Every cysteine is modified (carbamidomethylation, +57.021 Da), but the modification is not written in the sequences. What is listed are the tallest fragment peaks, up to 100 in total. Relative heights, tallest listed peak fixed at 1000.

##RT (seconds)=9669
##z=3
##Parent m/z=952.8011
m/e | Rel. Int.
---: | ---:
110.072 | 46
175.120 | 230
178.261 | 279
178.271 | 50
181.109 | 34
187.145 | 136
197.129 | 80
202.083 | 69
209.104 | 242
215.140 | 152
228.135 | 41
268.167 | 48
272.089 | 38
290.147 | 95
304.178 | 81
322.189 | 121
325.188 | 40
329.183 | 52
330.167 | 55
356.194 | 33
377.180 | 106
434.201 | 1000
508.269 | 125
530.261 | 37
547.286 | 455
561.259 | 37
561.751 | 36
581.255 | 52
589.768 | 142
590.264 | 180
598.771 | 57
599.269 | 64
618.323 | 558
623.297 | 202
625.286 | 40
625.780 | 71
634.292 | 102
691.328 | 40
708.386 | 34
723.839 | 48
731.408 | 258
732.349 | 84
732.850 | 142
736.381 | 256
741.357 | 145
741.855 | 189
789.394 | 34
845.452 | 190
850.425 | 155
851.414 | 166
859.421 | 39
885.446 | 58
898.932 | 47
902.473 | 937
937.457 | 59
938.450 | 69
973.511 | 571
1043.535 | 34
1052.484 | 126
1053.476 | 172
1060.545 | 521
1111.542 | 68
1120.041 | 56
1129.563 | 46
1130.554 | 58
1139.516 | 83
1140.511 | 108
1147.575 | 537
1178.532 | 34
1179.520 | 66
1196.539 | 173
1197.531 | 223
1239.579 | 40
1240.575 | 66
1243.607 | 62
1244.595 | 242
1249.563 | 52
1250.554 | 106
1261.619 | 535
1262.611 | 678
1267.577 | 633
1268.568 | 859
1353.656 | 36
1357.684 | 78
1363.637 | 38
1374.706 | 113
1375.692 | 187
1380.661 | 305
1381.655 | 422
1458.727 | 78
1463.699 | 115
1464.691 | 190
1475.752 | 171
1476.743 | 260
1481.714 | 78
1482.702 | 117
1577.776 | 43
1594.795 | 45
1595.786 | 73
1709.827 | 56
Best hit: unknown

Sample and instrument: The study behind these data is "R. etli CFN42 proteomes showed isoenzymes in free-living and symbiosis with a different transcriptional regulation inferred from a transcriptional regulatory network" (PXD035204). Organism: Rhizobium etli CFN 42. Sample conditions: strain: CFN42; material: bacteroids from root nodules; setting: symbiosis with Phaseolus vulgaris; time: 18 days post-inoculation. Proteins were digested with trypsin. Spectra from LTQ, fragmentation method HCD.